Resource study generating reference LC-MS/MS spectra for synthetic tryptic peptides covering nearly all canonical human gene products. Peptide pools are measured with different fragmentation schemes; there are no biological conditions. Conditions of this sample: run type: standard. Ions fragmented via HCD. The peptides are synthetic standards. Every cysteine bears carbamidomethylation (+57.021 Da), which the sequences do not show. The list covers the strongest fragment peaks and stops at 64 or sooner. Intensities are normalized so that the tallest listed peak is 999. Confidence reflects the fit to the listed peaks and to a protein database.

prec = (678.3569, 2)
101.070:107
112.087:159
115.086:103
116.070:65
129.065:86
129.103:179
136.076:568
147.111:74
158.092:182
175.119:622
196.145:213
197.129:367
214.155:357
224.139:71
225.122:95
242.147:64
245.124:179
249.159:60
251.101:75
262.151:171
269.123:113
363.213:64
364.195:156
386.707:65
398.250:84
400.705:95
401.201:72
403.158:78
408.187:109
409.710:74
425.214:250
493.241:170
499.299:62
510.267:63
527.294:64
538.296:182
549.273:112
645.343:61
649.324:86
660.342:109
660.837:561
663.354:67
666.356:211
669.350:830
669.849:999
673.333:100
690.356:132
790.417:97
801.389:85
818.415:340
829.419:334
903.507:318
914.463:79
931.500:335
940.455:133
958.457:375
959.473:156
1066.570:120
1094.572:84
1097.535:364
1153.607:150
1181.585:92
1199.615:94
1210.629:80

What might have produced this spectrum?
QIREYQLYSR [0.99]

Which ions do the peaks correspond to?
{"101.070": "a1", "112.087": "imm R-NH3", "136.076": "imm Y", "158.092": "y1-NH3", "175.119": "y1", "214.155": "a2", "224.139": "b2-H2O", "225.122": "b2-NH3", "242.147": "b2", "245.124": "y2-NH3", "251.101": "internal YS", "262.151": "y2", "398.250": "b3", "400.705": "b6-H2O++", "401.201": "b6-NH3++", "408.187": "y3-NH3", "409.710": "b6++", "425.214": "y3", "499.299": "a4", "510.267": "b4-NH3", "527.294": "b4", "538.296": "y4", "549.273": "y8-NH3++", "649.324": "y5-NH3", "666.356": "y5", "669.350": "prec-H2O++", "669.849": "prec-NH3++", "673.333": "b5-NH3", "690.356": "b5", "790.417": "a6", "801.389": "b6-NH3", "818.415": "b6", "829.419": "y6", "903.507": "a7", "914.463": "b7-NH3", "931.500": "b7", "940.455": "y7-H2O", "958.457": "y7", "1066.570": "a8", "1094.572": "b8", "1097.535": "y8-NH3", "1181.585": "b9", "1210.629": "y9-NH3"}

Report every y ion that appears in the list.
y1, y2, y3, y4, y5, y6 and y7.